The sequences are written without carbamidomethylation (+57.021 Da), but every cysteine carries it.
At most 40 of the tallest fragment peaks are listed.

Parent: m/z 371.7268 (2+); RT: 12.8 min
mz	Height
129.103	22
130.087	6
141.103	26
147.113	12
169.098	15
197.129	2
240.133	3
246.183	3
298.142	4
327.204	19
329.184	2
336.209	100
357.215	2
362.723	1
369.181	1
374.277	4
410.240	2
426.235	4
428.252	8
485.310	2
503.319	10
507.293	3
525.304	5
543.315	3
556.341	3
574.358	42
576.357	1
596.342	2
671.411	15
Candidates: {"APAEKVK": 0.99}
Modifications: none
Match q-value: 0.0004
Peak labels: 336.209 (y6++); 574.358 (y5); 141.103 (a2); 129.103 (y1-H2O); 327.204 (y6-H2O++); 671.411 (y6); 169.098 (b2); 147.113 (y1); 503.319 (y4); 428.252 (AEKV internal); 130.087 (y1-NH3); 525.304 (PAEKV internal); 426.235 (PAEK internal); 374.277 (y3); 298.142 (PAE internal); 246.183 (y2); 240.133 (b3); 329.184 (AEK internal); 485.310 (y4-H2O); 357.215 (EKV internal); 596.342 (b6); 362.723 (precursor-H2O++); 369.181 (b4)

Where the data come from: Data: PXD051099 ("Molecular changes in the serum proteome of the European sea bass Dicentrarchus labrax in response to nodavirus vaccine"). The sample was taken from Dicentrarchus labrax. Sample details: material: blood serum. Proteins were cut into peptides with trypsin. Source instrument: Orbitrap Exploris 480.